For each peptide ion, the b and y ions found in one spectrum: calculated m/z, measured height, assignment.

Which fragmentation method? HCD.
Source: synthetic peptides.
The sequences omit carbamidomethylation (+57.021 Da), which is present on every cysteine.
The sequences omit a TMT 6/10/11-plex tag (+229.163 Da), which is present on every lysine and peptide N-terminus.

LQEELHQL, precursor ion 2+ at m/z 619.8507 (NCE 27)
pic 132.102 / 10 y1
pic 260.160 / 220 y2
pic 343.254 / 40 b1
pic 397.219 / 240 y3
pic 471.313 / 20 b2
pic 490.274 / 589 b6++
pic 510.303 / 80 y4
pic 554.303 / 999 b7++
pic 600.355 / 60 b3
pic 639.346 / 10 y5
pic 729.398 / 260 b4
pic 842.482 / 490 b5
pic 979.541 / 280 b6

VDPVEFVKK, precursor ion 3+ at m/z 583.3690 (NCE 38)
pic 329.239 / 170 b1
pic 367.270 / 40 y2++
pic 376.276 / 160 y1
pic 416.805 / 40 y3++
pic 444.266 / 819 b2
pic 490.339 / 160 y4++
pic 541.318 / 30 b3
pic 554.860 / 90 y5++
pic 604.394 / 40 y6++
pic 640.387 / 40 b4
pic 652.921 / 999 y7++
pic 686.916 / 50 b8++
pic 710.434 / 180 y8++
pic 733.534 / 70 y2
pic 769.429 / 80 b5
pic 832.602 / 40 y3
pic 916.498 / 30 b6
pic 979.670 / 40 y4
pic 1015.566 / 20 b7
pic 1108.713 / 30 y5
pic 1207.781 / 10 y6
pic 1304.834 / 10 y7

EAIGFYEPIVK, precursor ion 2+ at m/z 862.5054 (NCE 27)
pic 359.213 / 370 b1
pic 376.276 / 589 y1
pic 430.250 / 430 b2
pic 475.344 / 220 y2
pic 543.334 / 709 b3
pic 588.428 / 50 y3
pic 600.355 / 180 b4
pic 685.481 / 999 y4
pic 747.424 / 350 b5
pic 814.524 / 260 y5
pic 910.487 / 270 b6
pic 977.587 / 300 y6
pic 1039.530 / 659 b7
pic 1124.655 / 110 y7
pic 1181.677 / 440 y8
pic 1249.667 / 90 b9
pic 1294.761 / 120 y9
pic 1348.735 / 160 b10
pic 1365.798 / 100 y10

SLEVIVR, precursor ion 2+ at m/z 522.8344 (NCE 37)
pic 175.119 / 759 y1
pic 274.187 / 60 y2
pic 317.202 / 110 b1
pic 387.271 / 40 y3
pic 430.286 / 90 b2
pic 486.340 / 240 y4
pic 559.329 / 659 b3
pic 615.382 / 100 y5
pic 658.397 / 999 b4
pic 728.466 / 130 y6
pic 771.481 / 669 b5
pic 870.550 / 200 b6